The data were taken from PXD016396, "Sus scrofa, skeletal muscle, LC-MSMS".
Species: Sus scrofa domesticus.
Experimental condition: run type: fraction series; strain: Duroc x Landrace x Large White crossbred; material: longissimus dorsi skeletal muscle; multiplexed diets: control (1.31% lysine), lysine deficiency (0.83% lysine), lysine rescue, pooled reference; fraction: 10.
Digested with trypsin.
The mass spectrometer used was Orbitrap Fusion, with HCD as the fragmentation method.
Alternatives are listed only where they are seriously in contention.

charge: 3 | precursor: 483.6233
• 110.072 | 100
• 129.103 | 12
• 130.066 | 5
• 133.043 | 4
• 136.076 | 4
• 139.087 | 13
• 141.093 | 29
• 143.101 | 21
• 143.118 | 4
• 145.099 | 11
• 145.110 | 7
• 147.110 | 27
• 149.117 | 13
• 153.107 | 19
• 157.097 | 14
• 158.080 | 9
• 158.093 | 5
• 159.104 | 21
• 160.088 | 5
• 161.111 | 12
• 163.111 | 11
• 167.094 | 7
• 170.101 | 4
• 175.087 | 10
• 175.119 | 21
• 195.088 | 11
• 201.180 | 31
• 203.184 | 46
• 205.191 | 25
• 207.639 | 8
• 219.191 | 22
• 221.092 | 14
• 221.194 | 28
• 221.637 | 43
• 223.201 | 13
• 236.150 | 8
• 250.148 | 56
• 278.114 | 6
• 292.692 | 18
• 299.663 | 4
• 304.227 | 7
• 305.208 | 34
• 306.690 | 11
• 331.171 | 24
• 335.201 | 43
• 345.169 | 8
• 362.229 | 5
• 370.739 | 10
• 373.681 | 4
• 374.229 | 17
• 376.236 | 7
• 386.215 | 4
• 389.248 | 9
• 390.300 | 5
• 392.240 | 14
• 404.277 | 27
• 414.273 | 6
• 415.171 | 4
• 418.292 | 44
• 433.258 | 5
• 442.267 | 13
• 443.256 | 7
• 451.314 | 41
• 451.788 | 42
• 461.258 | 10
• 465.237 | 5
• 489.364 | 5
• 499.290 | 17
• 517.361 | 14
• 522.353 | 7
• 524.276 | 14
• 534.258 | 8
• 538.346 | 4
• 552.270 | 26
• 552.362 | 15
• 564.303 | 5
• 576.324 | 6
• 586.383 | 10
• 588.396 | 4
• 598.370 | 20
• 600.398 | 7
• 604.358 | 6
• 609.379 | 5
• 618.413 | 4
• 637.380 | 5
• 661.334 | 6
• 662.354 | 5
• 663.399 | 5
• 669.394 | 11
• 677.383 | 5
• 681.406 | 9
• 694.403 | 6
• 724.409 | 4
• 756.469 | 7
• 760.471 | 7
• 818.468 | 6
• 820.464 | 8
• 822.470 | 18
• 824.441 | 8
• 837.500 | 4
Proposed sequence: (itraq8)-HGLGVETK(itraq8)
Confidence: high, 99%
Modified residues: an iTRAQ 8-plex tag on the N-terminus and an iTRAQ 8-plex tag on K8
Chemical formula: C50[13C]14H109N17[15N]2O18
Monoisotopic mass: 1447.8608 Da
Share of listed intensity explained: 27%
Bond coverage: 7 of 7
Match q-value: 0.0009
Precursor neutral mass: 1447.848 Da
Matched peaks: 110.07: H immonium; 250.15: b2(2+); 221.64: b1(2+); 335.20: b4(2+); 451.31: y1; 499.29: b2; 552.36: y2; 442.27: b1; 669.39: b4; 306.69: b3(2+); 681.41: y3; 820.46: y5-17; 414.27: a1; 663.40: y3-18; 837.50: y5